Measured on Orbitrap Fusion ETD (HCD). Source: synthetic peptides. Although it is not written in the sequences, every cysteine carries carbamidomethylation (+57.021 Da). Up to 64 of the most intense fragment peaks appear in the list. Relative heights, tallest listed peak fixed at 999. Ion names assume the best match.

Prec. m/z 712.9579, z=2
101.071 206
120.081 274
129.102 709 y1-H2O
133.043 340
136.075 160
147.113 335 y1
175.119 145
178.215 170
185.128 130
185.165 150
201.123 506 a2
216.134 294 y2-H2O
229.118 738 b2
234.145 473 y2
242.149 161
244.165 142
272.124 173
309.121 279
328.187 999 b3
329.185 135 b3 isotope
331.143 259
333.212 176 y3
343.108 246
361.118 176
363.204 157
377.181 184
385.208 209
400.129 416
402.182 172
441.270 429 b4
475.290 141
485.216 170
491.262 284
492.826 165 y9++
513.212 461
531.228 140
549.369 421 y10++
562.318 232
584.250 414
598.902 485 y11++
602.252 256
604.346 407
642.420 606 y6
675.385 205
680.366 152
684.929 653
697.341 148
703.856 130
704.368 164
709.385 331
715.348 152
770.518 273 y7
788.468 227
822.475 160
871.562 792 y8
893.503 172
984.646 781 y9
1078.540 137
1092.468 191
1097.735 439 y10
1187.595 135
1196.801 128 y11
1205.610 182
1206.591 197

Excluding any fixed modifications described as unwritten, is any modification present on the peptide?
Negative.

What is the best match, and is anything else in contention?
DIVILTKPLVVSK [very high]

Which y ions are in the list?
y1, y2, y3, y6, y7, y8, y9, y10 and y11.

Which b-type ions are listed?
b2, b3 and b4.